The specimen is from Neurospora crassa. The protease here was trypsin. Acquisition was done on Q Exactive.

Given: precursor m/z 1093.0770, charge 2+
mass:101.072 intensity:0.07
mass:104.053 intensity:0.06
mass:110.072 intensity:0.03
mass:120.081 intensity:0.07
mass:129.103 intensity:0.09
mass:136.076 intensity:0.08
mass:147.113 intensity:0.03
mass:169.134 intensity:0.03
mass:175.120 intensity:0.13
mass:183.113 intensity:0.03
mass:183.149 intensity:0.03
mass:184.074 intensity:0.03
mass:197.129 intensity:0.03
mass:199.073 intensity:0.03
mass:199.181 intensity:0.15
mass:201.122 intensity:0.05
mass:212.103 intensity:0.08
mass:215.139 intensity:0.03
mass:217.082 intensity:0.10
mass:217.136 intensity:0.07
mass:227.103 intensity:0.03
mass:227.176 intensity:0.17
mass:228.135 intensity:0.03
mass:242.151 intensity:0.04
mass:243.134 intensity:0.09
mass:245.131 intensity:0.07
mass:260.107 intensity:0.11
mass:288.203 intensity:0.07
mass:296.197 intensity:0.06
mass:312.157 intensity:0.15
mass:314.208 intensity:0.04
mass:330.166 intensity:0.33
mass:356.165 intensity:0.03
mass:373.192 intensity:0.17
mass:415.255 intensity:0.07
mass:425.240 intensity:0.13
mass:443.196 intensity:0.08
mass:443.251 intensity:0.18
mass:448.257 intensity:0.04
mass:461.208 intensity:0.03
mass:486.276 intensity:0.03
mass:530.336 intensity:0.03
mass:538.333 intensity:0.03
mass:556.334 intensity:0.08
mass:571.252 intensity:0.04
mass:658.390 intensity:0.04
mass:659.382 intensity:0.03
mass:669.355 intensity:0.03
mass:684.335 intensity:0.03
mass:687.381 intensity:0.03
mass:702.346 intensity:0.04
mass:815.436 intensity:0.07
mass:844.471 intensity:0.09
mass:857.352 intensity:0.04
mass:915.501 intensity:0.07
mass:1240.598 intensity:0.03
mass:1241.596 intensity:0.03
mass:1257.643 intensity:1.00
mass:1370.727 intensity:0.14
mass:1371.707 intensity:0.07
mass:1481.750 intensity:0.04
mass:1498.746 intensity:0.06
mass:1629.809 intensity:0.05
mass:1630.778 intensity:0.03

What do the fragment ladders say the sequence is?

Precursor at m/z 1093.0770 and 2+, hence neutral mass 2184.139 Da.

Reading the y ions from the C-terminus, with water plus a proton (19.018) as the start:
y1 175.120: +156.102 = R
y2 288.203: +113.083 = L/I
y4 530.336: +242.133 = a mass that would fit E + L/I, or K + N
y5 658.390: +128.054 = Q
y6 844.471: +186.081 = W
y7 915.501: +71.030 = A
y 1257.643: +342.142 = an unassigned stretch
y 1370.727: +113.084 = L/I
y 1629.809: +259.082 = a mass that would fit C(+57.02) + V, or M + Q
Gap from the last y ion to MH+: 555.34 = an unassigned stretch

For the b series, read from the N-terminus and start from a proton (1.007):
b2 227.176: +226.169 = a gap consistent with L/I + L/I
b3 314.208: +87.032 = S
b4 443.251: +129.043 = E
b5 556.334: +113.083 = L/I
b6 687.381: +131.047 = M
b7 815.436: +128.055 = Q

Reading, N- to C-terminus: [226.169 Da]SELMQL[342.142 Da]AWQ[242.133 Da]LR (unresolved stretches are given as masses). Mass does not tell L from I, so L stands for either.

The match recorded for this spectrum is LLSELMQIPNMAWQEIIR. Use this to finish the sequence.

LL weighs 226.168, for the gap of 226.169.
PNM weighs 342.136, for the gap of 342.142.
EI weighs 242.127, for the gap of 242.133.
Peptide mass: 2184.144 Da (calculated).

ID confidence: 0.99
Annotated peaks: 101.072 is immonium Q; 104.053 is immonium M; 175.120 is y1; 183.113 is internal LS-H2O; 199.073 is internal SE-H2O; 199.181 is a2; 201.122 is internal LS; 212.103 is internal PN; 215.139 is internal EL-CO; 217.082 is internal SE; 217.136 is internal LM-CO; 227.176 is b2; 242.151 is internal QI; 243.134 is internal EL; 245.131 is internal LM; 260.107 is internal MQ; 288.203 is y2; 296.197 is b3-H2O; 312.157 is internal LSE-H2O; 314.208 is b3; 330.166 is internal LSE; 373.192 is internal LMQ; 415.255 is a4; 425.240 is b4-H2O; 443.251 is b4; 461.208 is internal SELM; 486.276 is internal LMQI; 530.336 is y4; 556.334 is b5; 658.390 is y5; 659.382 is a6; 687.381 is b6; 815.436 is b7; 844.471 is y6; 915.501 is y7; 1257.643 is y10; 1370.727 is y11; 1481.750 is y12-NH3; 1629.809 is y13